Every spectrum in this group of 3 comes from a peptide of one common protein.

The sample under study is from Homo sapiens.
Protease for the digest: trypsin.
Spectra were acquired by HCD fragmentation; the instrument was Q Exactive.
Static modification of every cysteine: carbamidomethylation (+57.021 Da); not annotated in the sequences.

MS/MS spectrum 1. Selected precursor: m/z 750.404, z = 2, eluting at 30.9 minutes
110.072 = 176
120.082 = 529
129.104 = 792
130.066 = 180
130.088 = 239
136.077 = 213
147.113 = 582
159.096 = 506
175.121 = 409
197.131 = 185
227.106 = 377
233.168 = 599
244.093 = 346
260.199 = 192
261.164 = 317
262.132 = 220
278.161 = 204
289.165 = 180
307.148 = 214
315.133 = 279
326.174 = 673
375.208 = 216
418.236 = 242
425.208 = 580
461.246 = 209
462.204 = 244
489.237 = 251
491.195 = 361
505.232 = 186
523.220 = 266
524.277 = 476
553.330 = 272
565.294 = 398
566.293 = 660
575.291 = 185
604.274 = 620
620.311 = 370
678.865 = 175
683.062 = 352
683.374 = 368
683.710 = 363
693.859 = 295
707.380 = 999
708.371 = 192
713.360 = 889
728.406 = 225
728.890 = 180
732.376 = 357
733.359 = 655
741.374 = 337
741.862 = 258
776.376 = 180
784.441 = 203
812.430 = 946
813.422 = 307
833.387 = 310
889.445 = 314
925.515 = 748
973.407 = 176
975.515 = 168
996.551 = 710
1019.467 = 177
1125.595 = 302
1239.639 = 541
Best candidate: IFNEALVCHQIR (prob. 99%)
Peak identities: y1+ (175.12) | y4+ (553.33) | y5+ (713.36) | y6+ (812.43) | y7+ (925.52) | y8+ (996.55) | y9+ (1125.60) | y10+ (1239.64) | y11++ (693.86) | b2+ (261.16) | b3+ (375.21) | b5+ (575.29) | a2+ (233.17) | int. NEA (315.13) | int. FNEA (462.20) | Imm-H (110.07) | Imm-F (120.08)

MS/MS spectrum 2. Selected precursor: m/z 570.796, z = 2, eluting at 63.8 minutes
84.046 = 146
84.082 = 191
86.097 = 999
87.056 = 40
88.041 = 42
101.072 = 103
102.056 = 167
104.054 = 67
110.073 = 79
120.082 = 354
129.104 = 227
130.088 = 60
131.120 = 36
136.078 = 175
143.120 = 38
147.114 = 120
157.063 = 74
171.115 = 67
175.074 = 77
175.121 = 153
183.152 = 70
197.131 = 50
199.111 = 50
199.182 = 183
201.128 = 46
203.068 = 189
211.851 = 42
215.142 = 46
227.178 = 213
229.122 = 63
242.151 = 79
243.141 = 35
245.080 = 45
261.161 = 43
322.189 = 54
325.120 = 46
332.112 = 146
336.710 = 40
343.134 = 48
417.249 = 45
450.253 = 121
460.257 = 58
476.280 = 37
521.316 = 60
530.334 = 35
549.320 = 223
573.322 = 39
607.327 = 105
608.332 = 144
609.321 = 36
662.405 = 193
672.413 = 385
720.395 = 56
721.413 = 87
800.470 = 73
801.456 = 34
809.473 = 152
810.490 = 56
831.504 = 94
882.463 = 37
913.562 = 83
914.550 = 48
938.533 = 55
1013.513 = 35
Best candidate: SDEFLVQFR (prob. 99%)
Peak identities: y1+ (175.12) | y2+ (322.19) | y3+ (450.25) | y4+ (549.32) | y5+ (662.41) | y6+ (809.47) | b2+ (203.07) | b3+ (332.11) | a2+ (175.07) | Imm-E-H2O (84.05) | Imm-L/I (86.10) | Imm-D (88.04) | Imm-Q (101.07) | Imm-E (102.06) | Imm-F (120.08)

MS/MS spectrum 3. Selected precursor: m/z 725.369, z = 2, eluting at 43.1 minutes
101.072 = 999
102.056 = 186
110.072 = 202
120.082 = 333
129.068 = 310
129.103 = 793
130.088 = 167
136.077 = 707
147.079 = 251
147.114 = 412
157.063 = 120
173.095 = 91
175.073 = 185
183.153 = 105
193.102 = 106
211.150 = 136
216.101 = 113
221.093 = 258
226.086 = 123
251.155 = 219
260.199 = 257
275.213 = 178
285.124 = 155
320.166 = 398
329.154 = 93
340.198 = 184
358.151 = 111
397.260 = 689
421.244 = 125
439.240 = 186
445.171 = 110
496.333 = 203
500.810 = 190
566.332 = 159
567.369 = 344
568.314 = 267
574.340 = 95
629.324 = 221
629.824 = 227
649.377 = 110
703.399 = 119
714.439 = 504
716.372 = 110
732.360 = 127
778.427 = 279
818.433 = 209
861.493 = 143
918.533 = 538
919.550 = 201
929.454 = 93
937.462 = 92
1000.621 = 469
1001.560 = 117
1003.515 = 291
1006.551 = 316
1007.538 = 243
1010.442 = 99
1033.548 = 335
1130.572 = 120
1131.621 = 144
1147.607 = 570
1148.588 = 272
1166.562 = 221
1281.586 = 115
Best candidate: SSQNDGFFAVHLK (prob. 99%)
Peak identities: y1+ (147.11) | y2+ (260.20) | y3+ (397.26) | y4+ (496.33) | y5+ (567.37) | y6+ (714.44) | y7+ (861.49) | y8+ (918.53) | y9+ (1033.55) | y10+ (1147.61) | b2+ (175.07) | y1-H2O+ (129.10) | y1-NH3+ (130.09) | y10-NH3+ (1130.57) | y11-H2O++ (629.32) | y11-NH3++ (629.82) | b2-H2O+ (157.06) | b3-H2O+ (285.12) | a2+ (147.08) | p-H2O++ (716.37) | int. SQND (445.17) | Imm-Q (101.07) | Imm-H (110.07) | Imm-F (120.08)

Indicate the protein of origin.
Unconventional myosin-Ib (MYO1B, O43795).

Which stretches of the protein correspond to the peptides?
IFNEALVCHQIR (606-617), SSQNDGFFAVHLK (1040-1052), SDEFLVQFR (1094-1102).

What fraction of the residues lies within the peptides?
3% of the sequence (34 out of 1136 residues).